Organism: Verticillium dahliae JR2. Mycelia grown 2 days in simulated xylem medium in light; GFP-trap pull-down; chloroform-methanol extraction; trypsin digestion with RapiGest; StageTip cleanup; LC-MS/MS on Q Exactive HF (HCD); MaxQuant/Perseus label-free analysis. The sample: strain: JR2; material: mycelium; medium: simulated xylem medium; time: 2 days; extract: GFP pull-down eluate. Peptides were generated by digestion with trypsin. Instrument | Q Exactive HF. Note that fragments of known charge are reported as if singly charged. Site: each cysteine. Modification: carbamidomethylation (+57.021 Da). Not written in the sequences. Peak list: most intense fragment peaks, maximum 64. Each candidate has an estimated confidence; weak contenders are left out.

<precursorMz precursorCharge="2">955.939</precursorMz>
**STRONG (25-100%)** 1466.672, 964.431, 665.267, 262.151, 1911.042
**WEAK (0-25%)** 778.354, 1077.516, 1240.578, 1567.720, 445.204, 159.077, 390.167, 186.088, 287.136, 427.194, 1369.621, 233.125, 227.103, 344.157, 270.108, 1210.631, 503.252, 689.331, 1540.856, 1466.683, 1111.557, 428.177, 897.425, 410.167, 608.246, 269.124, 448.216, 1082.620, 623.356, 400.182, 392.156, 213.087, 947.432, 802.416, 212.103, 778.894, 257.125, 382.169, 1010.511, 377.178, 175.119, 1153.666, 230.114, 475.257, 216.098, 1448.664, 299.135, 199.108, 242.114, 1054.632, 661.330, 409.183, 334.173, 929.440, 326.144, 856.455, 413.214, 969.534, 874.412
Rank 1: SAGQTPEYLWIGCADSR 99%
Mods: only the fixed ones | Chemical formula: C82H123N23O28S | Matched intensity: 78% | Measured neutral mass: 1909.863 Da
Fragment assignments:
y1+ +R 175.119
y2+ +S 262.151
y3+ +D 377.178
y4+ +A 448.216
y5+ +C 608.246
y6+ +G 665.267
y7+ +I 778.354
y8+ +W 964.431
y9+ +L 1077.516
y10+ +Y 1240.578
y11+ +E 1369.621
y12+ +P 1466.672
y13+ +T 1567.720
b2+ +SA 159.077
b3+ +G 216.098
b4+ +Q 344.157
b5+ +T 445.204
y12-H2O+ 1448.664
b4-H2O+ 326.144
b5-H2O+ 427.194
b5-NH3+ 428.177
b9-H2O+ 929.440
int. GQ 186.088
int. TP 199.108
int. QT-H2O 212.103
int. PE 227.103
int. QT 230.114
int. AGQ 257.125
int. GQT-H2O 269.124
int. GQT 287.136
int. PEY 390.167
int. PEYL 503.252
int. PEYLW 689.331
int. PEYLWI 802.416